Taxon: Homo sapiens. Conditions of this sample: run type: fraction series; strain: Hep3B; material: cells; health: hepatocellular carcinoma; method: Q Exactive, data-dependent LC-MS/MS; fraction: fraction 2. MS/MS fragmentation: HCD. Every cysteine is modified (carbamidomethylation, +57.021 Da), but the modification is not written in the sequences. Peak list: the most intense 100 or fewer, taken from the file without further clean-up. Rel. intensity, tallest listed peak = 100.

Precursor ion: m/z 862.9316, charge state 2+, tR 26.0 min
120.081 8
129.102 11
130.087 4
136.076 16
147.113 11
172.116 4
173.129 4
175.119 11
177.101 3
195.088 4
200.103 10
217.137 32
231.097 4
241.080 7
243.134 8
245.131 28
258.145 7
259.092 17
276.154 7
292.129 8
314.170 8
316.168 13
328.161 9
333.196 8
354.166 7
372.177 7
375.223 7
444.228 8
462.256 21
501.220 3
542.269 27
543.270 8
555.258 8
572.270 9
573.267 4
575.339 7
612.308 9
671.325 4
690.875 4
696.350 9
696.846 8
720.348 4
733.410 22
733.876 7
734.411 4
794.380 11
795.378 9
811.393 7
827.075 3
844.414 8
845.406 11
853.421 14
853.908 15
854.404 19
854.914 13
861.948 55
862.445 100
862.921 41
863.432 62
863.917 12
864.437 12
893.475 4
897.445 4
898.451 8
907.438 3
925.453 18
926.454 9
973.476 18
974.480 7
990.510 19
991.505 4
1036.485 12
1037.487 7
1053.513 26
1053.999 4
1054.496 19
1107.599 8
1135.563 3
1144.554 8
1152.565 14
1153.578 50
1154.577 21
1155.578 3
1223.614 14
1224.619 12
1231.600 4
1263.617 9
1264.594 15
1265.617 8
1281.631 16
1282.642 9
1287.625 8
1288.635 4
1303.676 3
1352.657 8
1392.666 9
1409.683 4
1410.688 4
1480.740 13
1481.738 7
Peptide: MLAQQYQEGTLSVEK
Probability correct: 99%
Alternative assignments: none in contention
Modifications: none; Monoisotopic mass: 1723.8451 Da; Bonds covered: 11 of 14; Protein's organism: Homo sapiens; Order taken from the database: M1-L2, Q7-E8, G9-T10
Peak annotations:
147.11	y1
276.15	y2
375.22	y3
462.26	y4
575.34	y5
733.41	y7
990.51	y9
1153.58	y10
1281.63	y11
1409.68	y12
1480.74	y13
245.13	b2
316.17	b3
444.23	b4
1263.62	b11
129.10	y1-H2O
130.09	y1-NH3
258.15	y2-H2O
973.48	y9-NH3
1135.56	y10-H2O
1264.59	y11-NH3
1392.67	y12-NH3
696.35	y12-H2O²⁺
555.26	b5-NH3
845.41	b7-H2O
217.14	a2
854.40	prec-NH3²⁺
200.10	internal-AQ
292.13	internal-QY
328.16	internal-AQQ
136.08	immonium Y
696.85	y12-H2O²⁺ M+1
734.41	y7 M+1
974.48	y9-NH3 M+1
991.51	y9 M+1
1154.58	y10 M+1
1155.58	y10 M+2
1282.64	y11 M+1
1410.69	y12 M+1
1481.74	y13 M+1